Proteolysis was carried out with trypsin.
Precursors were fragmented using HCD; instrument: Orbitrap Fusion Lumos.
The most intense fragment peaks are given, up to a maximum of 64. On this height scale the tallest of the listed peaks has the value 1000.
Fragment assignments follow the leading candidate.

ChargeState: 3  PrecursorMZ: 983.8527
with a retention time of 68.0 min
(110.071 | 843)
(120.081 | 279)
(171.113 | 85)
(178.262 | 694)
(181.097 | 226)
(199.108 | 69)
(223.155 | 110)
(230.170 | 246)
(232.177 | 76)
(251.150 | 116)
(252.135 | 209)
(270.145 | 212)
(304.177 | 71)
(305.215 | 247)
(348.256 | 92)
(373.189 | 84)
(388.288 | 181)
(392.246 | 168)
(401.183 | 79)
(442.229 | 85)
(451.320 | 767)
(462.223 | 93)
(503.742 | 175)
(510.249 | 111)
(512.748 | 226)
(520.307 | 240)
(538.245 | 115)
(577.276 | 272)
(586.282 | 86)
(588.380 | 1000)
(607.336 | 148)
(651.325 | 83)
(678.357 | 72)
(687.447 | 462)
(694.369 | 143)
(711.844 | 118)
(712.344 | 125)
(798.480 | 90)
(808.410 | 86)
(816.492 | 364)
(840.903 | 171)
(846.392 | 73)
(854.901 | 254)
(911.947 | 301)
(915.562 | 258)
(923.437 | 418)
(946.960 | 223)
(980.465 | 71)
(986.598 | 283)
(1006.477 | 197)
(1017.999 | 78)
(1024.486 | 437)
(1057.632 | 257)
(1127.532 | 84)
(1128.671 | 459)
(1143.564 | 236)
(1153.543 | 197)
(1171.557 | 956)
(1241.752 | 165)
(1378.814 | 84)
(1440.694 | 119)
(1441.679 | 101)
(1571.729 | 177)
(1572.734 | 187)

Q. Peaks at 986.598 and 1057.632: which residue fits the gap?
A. The distance between the peaks is 71.034, which fits the residue mass of alanine (A), 71.037.

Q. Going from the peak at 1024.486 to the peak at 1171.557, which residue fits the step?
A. Gap of 147.071 observed, consistent with residue mass 147.068 for phenylalanine (F).

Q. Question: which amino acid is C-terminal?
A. Lysine [K].

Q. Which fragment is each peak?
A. 110.07: imm. H, 120.08: imm. F, 171.11: int. AV, 181.10: int. PT-18, 199.11: int. PT, 223.16: int. HI-28, 251.15: int. HI, 252.14: int. PTA-18, 270.15: int. PTA, 305.22: whole tag, 392.25: b1, 401.18: int. PTAM, 451.32: y1, 520.31: b2, 538.25: int. PTAMH, 588.38: y2, 607.34: b3, 651.33: int. PTAMHI, 687.45: y3, 694.37: b4, 798.48: y4-18, 808.41: b5, 816.49: y4, 846.39: b13-17^2, 854.90: b13^2, 915.56: y5, 923.44: b6, 946.96: b15^2, 986.60: y6, 1006.48: b7-18, 1018.00: b17^2, 1024.49: b7, 1057.63: y7, 1128.67: y8, 1143.56: a8, 1153.54: b8-18, 1171.56: b8, 1241.75: y9, 1378.81: y10, 1440.69: b11, 1571.73: b12, 1572.73: b12 iso1

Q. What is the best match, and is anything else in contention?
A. (tmtpro)-SQSSNDTFPTAMHIAAAVEVHK(tmtpro), near certain

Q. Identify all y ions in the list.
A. y1, y2, y3, y4, y5, y6, y7, y8, y9 and y10.

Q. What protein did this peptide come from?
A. Fumarate hydratase, mitochondrial (Fh, P97807), residues 181 to 202.

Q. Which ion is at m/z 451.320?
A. Peak m/z 451.320 -> y1: the last residue (K), charge 1+.